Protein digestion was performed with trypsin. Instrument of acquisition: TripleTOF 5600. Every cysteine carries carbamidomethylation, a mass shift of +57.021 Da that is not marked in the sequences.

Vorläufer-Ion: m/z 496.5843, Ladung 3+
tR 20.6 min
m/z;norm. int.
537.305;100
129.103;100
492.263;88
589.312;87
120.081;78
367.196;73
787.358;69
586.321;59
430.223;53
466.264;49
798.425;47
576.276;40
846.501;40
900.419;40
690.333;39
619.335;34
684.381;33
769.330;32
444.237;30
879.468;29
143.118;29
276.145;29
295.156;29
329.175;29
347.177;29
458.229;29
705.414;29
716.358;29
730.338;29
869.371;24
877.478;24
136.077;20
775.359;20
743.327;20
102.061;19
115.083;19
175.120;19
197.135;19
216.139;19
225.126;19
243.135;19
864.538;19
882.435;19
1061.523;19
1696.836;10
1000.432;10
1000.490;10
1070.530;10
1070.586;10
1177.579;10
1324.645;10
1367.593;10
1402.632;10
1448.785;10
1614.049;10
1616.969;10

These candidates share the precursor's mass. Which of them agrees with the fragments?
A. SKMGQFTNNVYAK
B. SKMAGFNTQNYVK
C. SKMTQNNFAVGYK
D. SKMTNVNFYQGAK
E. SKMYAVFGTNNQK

C; SKMTQNNFAVGYK.

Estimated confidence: 99%
Assigned peaks:
y5 537.305
y1-H2O 129.103
imm. F 120.081
y3 367.196
y4 466.264
y7 798.425
b5 576.276
b6 690.333
y6 684.381
b3 347.177
imm. Y 136.077
y4-NH3++ 225.126